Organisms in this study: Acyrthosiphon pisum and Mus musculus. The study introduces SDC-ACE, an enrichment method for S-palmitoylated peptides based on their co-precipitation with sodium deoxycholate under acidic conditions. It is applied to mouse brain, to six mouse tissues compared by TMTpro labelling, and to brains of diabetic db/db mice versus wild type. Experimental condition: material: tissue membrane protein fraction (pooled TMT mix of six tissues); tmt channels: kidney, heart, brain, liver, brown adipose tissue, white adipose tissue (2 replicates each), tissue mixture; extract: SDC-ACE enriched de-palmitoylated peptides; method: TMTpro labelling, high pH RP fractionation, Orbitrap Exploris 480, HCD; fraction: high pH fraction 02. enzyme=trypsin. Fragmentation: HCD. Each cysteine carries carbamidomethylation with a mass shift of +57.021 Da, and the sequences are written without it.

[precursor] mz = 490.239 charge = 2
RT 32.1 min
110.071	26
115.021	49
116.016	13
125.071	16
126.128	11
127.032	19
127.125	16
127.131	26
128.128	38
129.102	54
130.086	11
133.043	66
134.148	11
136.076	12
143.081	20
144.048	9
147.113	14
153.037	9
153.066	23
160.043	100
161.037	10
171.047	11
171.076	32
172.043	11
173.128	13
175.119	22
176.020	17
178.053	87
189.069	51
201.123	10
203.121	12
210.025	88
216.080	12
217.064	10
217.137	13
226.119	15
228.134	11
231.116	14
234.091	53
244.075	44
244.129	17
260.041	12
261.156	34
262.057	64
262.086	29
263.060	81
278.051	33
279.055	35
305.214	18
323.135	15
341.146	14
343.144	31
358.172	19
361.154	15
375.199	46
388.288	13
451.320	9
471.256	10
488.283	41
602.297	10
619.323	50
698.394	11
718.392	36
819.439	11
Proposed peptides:
  CTVMLNNK (0.99)
Mods: only the fixed ones
Formula: C39H70N12O13S2
Intensity explained: 34%
Bonds covered: 7 of 7
Source protein: Platelet endothelial cell adhesion molecule (Pecam1, Q08481)
Position in protein: 99-106
Measured neutral mass: 978.463 Da
Peak labels:
129.102 → y1-H2O
130.086 → y1-NH3
133.043 → a1
147.113 → y1
234.091 → a2
244.075 → b2-H2O
244.129 → y2-NH3
261.156 → y2
262.086 → b2
343.144 → b3-H2O
358.172 → y3-NH3
361.154 → b3
375.199 → y3
471.256 → y4-NH3
488.283 → y4
602.297 → y5-NH3
619.323 → y5
718.392 → y6
819.439 → y7